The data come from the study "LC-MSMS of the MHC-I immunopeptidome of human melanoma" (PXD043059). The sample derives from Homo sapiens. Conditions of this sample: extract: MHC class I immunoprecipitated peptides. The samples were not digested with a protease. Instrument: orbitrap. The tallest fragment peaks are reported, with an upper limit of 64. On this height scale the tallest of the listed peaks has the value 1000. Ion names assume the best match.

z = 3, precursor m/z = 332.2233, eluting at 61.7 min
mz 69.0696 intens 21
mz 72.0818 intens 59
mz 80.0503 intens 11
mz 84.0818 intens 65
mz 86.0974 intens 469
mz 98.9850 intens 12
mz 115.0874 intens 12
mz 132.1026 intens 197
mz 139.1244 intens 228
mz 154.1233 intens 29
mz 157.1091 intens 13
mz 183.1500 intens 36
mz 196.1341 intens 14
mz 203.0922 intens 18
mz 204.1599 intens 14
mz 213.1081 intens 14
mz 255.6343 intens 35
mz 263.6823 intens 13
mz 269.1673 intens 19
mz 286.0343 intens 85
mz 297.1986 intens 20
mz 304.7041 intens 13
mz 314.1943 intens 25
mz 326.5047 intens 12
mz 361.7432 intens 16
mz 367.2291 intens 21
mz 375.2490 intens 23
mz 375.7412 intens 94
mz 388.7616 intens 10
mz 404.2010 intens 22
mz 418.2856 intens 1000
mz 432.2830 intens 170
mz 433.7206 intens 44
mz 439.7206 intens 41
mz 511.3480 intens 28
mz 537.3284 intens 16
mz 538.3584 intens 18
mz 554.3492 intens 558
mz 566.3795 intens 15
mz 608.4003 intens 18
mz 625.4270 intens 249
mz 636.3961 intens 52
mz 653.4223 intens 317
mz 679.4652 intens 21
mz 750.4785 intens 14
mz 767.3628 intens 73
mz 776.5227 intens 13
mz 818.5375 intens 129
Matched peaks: 132.1026 y(1)+ +I, 554.3492 b(5)+, 653.4223 b(6)+ +V, 750.4785 b(7)+ +P, 375.7412 b(7)++, 432.2830 b(8)++ +L, 537.3284 b(5)-NH3+, 269.1673 b(5)-NH3++, 636.3961 b(6)-NH3+, 367.2291 b(7)-NH3++, 625.4270 a(6)+, 72.0818 Imm-V, 86.0974 Imm-L/I
Candidate: RLAGRVPLI
Probability: 0.90
Other possibilities: LGRARVPLL (prob. 0.05)
PTMs: none
Chemical formula: C45H83N15O10
Calculated monoisotopic mass: 993.6447 Da
Precursor error: +3.3 ppm
Bond coverage: 4 of 8
Precursor neutral mass: 993.648 Da
Residues the ladder does not order: R1-R5